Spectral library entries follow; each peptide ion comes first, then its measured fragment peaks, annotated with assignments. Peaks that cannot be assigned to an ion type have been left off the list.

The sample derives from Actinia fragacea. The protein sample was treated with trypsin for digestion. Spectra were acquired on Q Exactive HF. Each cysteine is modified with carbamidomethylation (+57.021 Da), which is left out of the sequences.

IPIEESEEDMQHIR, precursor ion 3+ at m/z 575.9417
183.149;9999 = a2
110.071;4969 = imm H
175.118;4945 = y1
211.143;3787 = b2
425.260;3080 = y3
102.055;2882 = imm E
684.357;2017 = y5
553.320;2003 = y4
799.385;1994 = y6
288.202;1924 = y2
1144.499;1837 = y9
104.053;1789 = imm M
928.425;1643 = y7
692.791;1587 = y11-H2O^2
701.795;1482 = y11^2
340.182;1455 = internal-PIE
How sure: 99%

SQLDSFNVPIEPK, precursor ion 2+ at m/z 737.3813
216.098;9999 = b2
583.344;8529 = y5
244.165;7265 = y2
120.081;3034 = imm F
1145.583;2873 = y10
1258.670;2739 = y11
1030.556;1954 = y9
355.196;1721 = y3-H2O
340.186;1443 = internal-PIE
147.113;1355 = y1
226.155;1319 = y2-H2O
129.102;1261 = y1-H2O
682.410;1109 = y6
796.451;972 = y7
943.518;947 = y8
329.181;856 = b3
199.071;816 = b2-NH3
373.206;686 = y3
How sure: 99%

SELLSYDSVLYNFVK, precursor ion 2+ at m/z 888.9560
217.081;9999 = b2
330.165;7734 = b3
1334.660;6176 = y11
1084.565;2524 = y9
1247.630;2403 = y10
670.354;2390 = y5
507.291;2329 = y4
783.437;2168 = y6
1447.741;1854 = y12
969.538;1655 = y8
189.086;1631 = a2
199.180;1216 = internal-LL-CO
227.175;1149 = internal-LL
129.102;1101 = y1-H2O
393.248;928 = y3
443.249;926 = b4
136.075;916 = imm Y
147.112;835 = y1
302.170;670 = a3
246.180;648 = y2
312.154;602 = b3-H2O
882.502;579 = y7
314.206;578 = internal-LLS
How sure: 99%

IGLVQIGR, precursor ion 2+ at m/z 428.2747
742.454;9999 = y7
572.350;6729 = y5
473.281;6397 = y4
175.119;5022 = y1
143.117;3170 = a2
685.434;2859 = y6
171.112;2824 = b2
284.196;2376 = b3
341.218;1864 = internal-LVQ
345.223;1752 = y3
How sure: 99%

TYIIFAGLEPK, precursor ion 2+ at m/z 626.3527
237.123;9999 = a2
265.117;7699 = b2
244.165;5043 = y2
761.417;3733 = y7
199.180;2885 = internal-II-CO
120.081;2854 = imm F
874.499;2846 = y8
987.583;2556 = y9
136.075;2452 = imm Y
378.201;1899 = b3
614.347;1859 = y6
543.314;1820 = y5
355.196;1269 = y3-H2O
226.154;1242 = y2-H2O
147.112;1041 = y1
215.138;1036 = internal-LE-CO
129.102;898 = y1-H2O
389.216;868 = internal-IFAG
243.133;835 = internal-LE
227.175;812 = internal-II
261.159;804 = internal-IF
233.164;639 = internal-IF-CO
How sure: 99%